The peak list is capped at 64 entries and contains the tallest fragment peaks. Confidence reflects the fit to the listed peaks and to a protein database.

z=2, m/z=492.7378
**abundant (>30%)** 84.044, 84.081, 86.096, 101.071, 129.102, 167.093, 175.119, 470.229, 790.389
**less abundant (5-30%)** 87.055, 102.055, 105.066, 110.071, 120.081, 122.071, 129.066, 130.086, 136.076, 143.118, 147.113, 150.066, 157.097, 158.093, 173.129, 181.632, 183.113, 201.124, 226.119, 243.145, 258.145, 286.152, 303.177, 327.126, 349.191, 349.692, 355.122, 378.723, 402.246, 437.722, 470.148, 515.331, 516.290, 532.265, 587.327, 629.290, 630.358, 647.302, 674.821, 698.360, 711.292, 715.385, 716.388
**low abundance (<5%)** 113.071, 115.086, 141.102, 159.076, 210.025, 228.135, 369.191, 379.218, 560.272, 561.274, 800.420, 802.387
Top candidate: H[Carbamidomethyl]C[Carbamidomethyl]DLQVR 55%; [Carbamidomethyl]-HC[Carbamidomethyl]DLQVR 35%
From protein: Eukaryotic translation initiation factor 3 subunit A (Eif3a, P23116); Position in protein: 477-483; Protein's organism: Mus musculus; Observed mass: 983.461 Da
Labelled peaks (top candidate): 84.04 = Q-NH3 immonium, 86.10 = L/I immonium, 101.07 = Q immonium, 110.07 = H immonium, 158.09 = y1-NH3, 167.09 = a1, 175.12 = y1, 327.13 = a2, 355.12 = b2, 402.25 = y3, 470.15 = b3, 515.33 = y4, 630.36 = y5, 711.29 = b5, 790.39 = y6

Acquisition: The sample was sourced from Mus musculus. Experimental condition: material: keratinocytes; genotype: Cre-inducible TurboID-MAP3K1 transgenic. Protease used: trypsin. MS2 spectra: HCD, acquired on Orbitrap Eclipse.